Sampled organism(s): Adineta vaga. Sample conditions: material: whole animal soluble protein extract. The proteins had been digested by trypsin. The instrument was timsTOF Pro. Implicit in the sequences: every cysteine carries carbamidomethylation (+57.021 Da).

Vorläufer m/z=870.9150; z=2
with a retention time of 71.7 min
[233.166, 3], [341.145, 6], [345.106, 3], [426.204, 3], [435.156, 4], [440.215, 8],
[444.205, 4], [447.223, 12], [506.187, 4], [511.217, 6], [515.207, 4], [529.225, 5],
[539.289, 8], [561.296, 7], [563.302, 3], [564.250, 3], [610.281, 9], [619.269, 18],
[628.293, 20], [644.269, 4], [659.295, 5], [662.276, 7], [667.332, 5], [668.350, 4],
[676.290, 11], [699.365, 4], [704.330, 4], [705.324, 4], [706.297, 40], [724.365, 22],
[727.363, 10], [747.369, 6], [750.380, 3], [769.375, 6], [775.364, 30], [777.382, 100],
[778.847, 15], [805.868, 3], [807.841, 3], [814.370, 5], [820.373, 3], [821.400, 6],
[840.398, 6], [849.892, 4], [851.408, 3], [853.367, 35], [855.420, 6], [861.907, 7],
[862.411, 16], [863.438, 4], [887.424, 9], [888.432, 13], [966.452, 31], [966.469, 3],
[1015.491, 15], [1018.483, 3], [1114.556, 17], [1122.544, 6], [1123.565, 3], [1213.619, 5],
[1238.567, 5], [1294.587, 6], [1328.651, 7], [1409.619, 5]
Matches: {"IAFDGDGVLFSDEAER": "99%"}
Chemical formula: C76H113N19O28; Precursor mass error: +8.7 ppm; Matched intensity: 40%; Backbone bonds with an ion: 10 of 15; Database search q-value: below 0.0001; Precursor neutral mass: 1739.815 Da
Peaks accounted for:
706.30 → y(6)
853.37 → y(7)
966.45 → y(8)
1294.59 → y(12)
1409.62 → y(13)
705.32 → y(13)++
778.85 → y(14)++
814.37 → y(15)++
447.22 → b(4)
619.27 → b(6)
676.29 → b(7)
775.36 → b(8)
888.43 → b(9)
1122.54 → b(11)
610.28 → y(11)-H2O++
747.37 → a(8)
861.91 → p-H2O++
345.11 → DGDG internal